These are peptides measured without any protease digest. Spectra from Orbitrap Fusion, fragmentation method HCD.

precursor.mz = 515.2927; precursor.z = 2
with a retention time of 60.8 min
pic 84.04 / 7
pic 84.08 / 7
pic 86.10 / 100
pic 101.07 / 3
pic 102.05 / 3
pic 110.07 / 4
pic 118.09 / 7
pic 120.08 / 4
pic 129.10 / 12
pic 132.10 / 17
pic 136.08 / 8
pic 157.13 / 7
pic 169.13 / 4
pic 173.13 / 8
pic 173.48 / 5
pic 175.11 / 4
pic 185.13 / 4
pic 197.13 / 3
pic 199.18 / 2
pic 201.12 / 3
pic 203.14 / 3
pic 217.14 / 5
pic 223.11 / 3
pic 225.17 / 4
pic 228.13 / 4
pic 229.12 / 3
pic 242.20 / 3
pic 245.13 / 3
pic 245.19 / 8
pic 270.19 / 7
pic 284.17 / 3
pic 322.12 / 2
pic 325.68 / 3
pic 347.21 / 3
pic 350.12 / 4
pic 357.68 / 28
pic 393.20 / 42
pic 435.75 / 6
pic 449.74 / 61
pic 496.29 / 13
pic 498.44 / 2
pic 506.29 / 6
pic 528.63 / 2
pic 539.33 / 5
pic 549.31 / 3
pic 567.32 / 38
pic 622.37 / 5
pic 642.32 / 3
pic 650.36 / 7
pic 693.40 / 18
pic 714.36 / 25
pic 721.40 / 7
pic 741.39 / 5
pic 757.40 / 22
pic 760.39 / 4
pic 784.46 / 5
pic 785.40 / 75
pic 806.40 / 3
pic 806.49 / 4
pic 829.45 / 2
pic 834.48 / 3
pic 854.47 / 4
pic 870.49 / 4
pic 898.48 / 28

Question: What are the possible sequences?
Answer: RIPEAM(ox)ALI 0.99

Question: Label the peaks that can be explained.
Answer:
86.10  immonium L/I
785.40  b7
449.74  b8^2
393.20  b7^2
567.32  b5
357.68  b6^2
898.48  b8
714.36  b6
757.40  a7
132.10  y1
496.29  b4
245.19  y2
721.40  b7-64
270.19  b2
650.36  b6-64
157.13  int AL-28
84.04  immonium E-18
506.29  precursor-18^2
539.33  a5
760.39  y7
185.13  int AL
870.49  a8
242.20  a2
549.31  b5-18
102.05  immonium E
284.17  b5^2
834.48  b8-64